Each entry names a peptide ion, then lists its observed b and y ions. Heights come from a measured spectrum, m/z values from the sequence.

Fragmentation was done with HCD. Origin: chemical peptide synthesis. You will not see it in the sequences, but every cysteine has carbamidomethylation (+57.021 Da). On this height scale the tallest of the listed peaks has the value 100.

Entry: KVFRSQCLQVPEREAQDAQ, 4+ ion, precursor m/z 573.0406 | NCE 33
147.076 100 y1+
218.114 11 y2+
228.171 2 b2+
333.140 1 y3+
340.520 1 b8+++
373.719 2 b6++
383.206 2 b9+++
453.734 11 b7++
510.276 23 b8++
531.340 1 b4+
574.306 56 b9++
586.642 2 b14+++
618.372 1 b5+
623.840 21 b10++
653.007 4 b16+++
691.350 15 b17+++
692.347 4 y12++
715.029 1 b18+++
746.431 2 b6+
879.459 2 b14++
906.461 1 b7+
914.978 4 b15++
979.007 1 b16++
1019.545 5 b8+
1036.521 19 b17++
1043.475 1 y9+
1147.604 3 b9+
1246.672 2 b10+

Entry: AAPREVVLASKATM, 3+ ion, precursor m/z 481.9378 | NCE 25
143.081 18 b2+
150.058 100 y1+
304.657 7 y6++
312.677 13 b6++
361.199 16 y7++
362.211 10 b7++
418.753 11 b8++
525.278 5 b5+
537.270 47 y5+
608.307 83 y6+
624.346 46 b6+
647.878 88 b13++
651.366 69 y12++
721.391 51 y7+
723.415 76 b7+
836.499 10 b8+

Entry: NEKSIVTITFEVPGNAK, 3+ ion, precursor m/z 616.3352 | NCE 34
147.113 7 y1+
218.150 3 y2+
243.637 3 y5++
244.093 4 b2+
332.193 3 y3+
372.188 3 b3+
386.714 3 b7++
389.214 4 y4+
431.227 1 y8++
443.256 2 b8++
459.220 2 b4+
486.267 100 y5+
493.779 6 b9++
567.314 3 b10++
572.304 6 b5+
585.336 25 y6+
638.351 2 y12++
671.372 12 b6+
714.378 20 y7+
772.420 17 b7+
861.446 17 y8+
885.504 4 b8+
962.494 11 y9+
986.552 3 b9+
1075.578 1 y10+
1133.620 1 b10+
1262.663 1 b11+

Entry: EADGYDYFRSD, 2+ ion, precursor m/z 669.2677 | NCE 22
134.045 3 y1+
201.087 19 b2+
221.077 20 y2+
316.114 7 b3+
373.135 6 b4+
377.178 40 y3+
483.204 5 y7++
511.714 4 y8++
524.246 56 y4+
536.199 12 b5+
559.233 3 b9++
569.228 18 y9++
602.749 4 b10++
604.746 6 y10++
687.310 50 y5+
802.337 100 y6+
814.289 4 b7+
961.357 3 b8+
965.400 17 y7+
1022.421 19 y8+
1117.458 4 b9+
1137.448 28 y9+
1208.485 1 y10+

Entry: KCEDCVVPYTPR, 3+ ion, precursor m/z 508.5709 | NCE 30
175.119 3 y1+
272.172 3 y2+
289.133 1 b2+
317.171 19 y5++
347.120 4 b5++
373.219 5 y3+
396.654 1 b6++
418.175 1 b3+
533.202 6 b4+
536.283 8 y4+
633.336 100 y5+
693.233 25 b5+
732.404 4 y6+
792.302 40 b6+
891.370 4 b7+

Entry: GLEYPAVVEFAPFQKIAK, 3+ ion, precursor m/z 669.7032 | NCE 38
147.113 15 y1+
171.113 100 b2+
218.150 11 y2+
300.155 31 b3+
331.234 10 y3+
416.258 12 y7++
459.329 15 y4+
560.271 5 b5+
587.388 8 y5+
639.366 2 y11++
734.456 6 y6+
831.509 65 y7+
902.546 34 y8+
1049.614 21 y9+
1178.657 22 y10+
1277.725 22 y11+
1376.794 2 y12+
1447.831 2 y13+

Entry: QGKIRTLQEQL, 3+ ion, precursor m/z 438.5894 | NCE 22
132.102 42 y1+
186.087 1 b2+
260.160 4 y2+
399.253 5 b7++
463.283 29 b8++
527.804 85 b9++
591.833 100 b10++
797.499 1 b7+
1054.600 2 b9+

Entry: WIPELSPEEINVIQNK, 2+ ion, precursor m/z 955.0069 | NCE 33
147.113 7 y1+
261.156 36 y2+
300.171 26 b2+
389.214 31 y3+
502.298 43 y4+
526.266 9 b4+
592.320 25 y10++
601.367 14 y5+
635.836 6 y11++
639.350 4 b5+
692.378 1 y12++
715.410 36 y6+
726.382 2 b6+
805.425 48 y14++
828.494 16 y7+
861.967 2 y15++
952.477 1 b8+
957.536 12 y8+
1086.579 6 y9+
1183.632 100 y10+
1194.604 1 b10+
1270.664 46 y11+
1383.748 21 y12+
1407.715 1 b12+
1512.790 4 y13+
1609.843 28 y14+

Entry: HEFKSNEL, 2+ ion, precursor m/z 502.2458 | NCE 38
132.102 27 y1+
267.109 100 b2+
372.177 9 b6++
414.177 64 b3+
436.698 6 b7++
542.272 7 b4+
590.314 9 y5+
629.304 11 b5+
737.383 4 y6+
743.347 11 b6+
866.425 4 y7+

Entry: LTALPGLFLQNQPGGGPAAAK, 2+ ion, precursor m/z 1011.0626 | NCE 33
147.113 5 y1+
215.139 11 b2+
218.150 9 y2+
286.176 32 b3+
289.187 8 y3+
360.224 1 y4+
399.260 7 b4+
457.277 12 y5+
484.251 2 y11++
496.313 1 b5+
514.298 8 y6+
553.334 6 b6+
571.320 7 y7+
628.341 6 y8+
666.419 3 b7+
725.394 100 y9+
811.936 27 y17++
813.487 3 b8+
853.453 8 y10+
868.478 2 y18++
926.571 1 b9+
967.496 19 y11+
1054.630 1 b10+
1095.554 12 y12+
1208.638 15 y13+
1296.731 1 b12+
1355.707 14 y14+
1468.791 2 y15+
1525.812 4 y16+
1622.865 32 y17+

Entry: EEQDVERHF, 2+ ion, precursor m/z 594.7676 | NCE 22
303.145 18 y2+
459.246 37 y3+
465.725 56 y7++
502.178 13 b4+
512.228 100 b8++
530.246 24 y8++
588.289 46 y4+
687.357 28 y5+
802.384 61 y6+
886.390 26 b7+
930.443 45 y7+

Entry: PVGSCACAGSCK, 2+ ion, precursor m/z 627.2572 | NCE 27
147.113 4 y1+
197.128 42 b2+
254.150 10 b3+
307.143 6 y2+
341.182 8 b4+
394.175 3 y3+
451.197 8 y4+
457.170 2 y8++
500.686 1 y9++
501.213 3 b5+
522.234 8 y5+
529.197 3 y10++
572.250 3 b6+
578.731 15 y11++
682.265 8 y6+
732.280 2 b7+
753.302 12 y7+
803.317 2 b8+
913.332 15 y8+
947.371 3 b10+
1000.365 10 y9+
1057.386 100 y10+
1107.402 2 b11+
1156.454 13 y11+

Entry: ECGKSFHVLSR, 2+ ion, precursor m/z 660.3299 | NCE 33
175.119 19 y1+
262.151 19 y2+
290.081 14 b2+
306.185 3 y5++
347.102 3 b3+
375.235 35 y3+
423.235 5 y7++
474.303 28 y4+
475.197 2 b4+
487.283 11 y8++
515.793 26 y9++
562.229 5 b5+
595.809 35 y10++
611.362 45 y5+
709.297 3 b6+
758.431 41 y6+
845.463 100 y7+
945.425 6 b8+
973.558 9 y8+
1030.579 42 y9+
1058.509 3 b9+
1145.541 2 b10+